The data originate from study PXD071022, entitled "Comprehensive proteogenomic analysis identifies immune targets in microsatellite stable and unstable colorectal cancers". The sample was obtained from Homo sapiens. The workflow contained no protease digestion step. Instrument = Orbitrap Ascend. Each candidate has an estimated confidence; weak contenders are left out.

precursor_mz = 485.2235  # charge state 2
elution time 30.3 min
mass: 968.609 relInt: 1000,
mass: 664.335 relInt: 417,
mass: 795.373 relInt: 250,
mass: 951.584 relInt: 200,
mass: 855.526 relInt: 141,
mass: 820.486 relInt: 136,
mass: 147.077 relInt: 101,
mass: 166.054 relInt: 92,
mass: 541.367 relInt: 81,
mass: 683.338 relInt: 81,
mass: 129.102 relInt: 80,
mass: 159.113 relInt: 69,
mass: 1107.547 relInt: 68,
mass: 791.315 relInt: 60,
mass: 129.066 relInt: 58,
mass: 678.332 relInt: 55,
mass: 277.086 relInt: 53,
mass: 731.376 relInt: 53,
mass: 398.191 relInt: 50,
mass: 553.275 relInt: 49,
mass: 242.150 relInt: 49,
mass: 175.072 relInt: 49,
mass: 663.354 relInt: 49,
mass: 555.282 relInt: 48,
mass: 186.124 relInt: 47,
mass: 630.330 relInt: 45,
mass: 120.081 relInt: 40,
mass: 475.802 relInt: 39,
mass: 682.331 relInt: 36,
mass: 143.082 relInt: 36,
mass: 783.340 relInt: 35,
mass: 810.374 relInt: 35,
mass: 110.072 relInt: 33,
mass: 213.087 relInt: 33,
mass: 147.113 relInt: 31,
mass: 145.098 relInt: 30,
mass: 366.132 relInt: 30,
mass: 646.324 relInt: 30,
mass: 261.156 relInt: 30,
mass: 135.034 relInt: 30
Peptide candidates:
* SSMGKALEM[Oxidation] | 90%
Molecular formula: C38H68N10O15S2
Calculated monoisotopic mass: 968.4307 Da
Share of listed intensity explained: 28%
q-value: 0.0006
Stretches of unproven order: G4-E8
Explained peaks: 147.077 is a2, 166.054 is y1, 175.072 is b2, 277.086 is y2-H2O, 398.191 is y7^2, 646.324 is y6-H2O, 664.335 is y6, 731.376 is y7-CH4SO, 795.373 is y7